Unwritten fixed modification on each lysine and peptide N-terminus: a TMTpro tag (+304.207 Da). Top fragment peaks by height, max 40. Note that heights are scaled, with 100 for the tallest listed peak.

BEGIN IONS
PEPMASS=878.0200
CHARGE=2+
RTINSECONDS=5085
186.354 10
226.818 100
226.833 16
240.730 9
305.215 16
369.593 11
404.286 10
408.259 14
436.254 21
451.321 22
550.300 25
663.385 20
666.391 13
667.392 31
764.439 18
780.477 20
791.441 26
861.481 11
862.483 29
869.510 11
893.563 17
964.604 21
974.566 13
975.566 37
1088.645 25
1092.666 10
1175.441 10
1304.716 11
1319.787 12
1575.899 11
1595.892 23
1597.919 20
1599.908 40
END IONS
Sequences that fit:
- MNIQALLSEK (high)
Elemental formula: C65[13C]14H137N15[15N]4O22S
Precursor mass error: -0.2 ppm
Share of listed intensity explained: 54%
Bonds covered: 8 of 9
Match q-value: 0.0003
Explained peaks: 305.215 = tag ion | 408.259 = a1 | 436.254 = b1 | 451.321 = y1 | 550.300 = b2 | 663.385 = b3 | 667.392 = y3 | 780.477 = y4 | 791.441 = b4 | 862.483 = b5 | 869.510 = parent-NH3²⁺ | 893.563 = y5 | 964.604 = y6 | 975.566 = b6 | 1088.645 = b7 | 1092.666 = y7 | 1304.716 = b9 | 1319.787 = y9

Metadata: Digestion was done with trypsin. The peptides were measured on Orbitrap Fusion Lumos.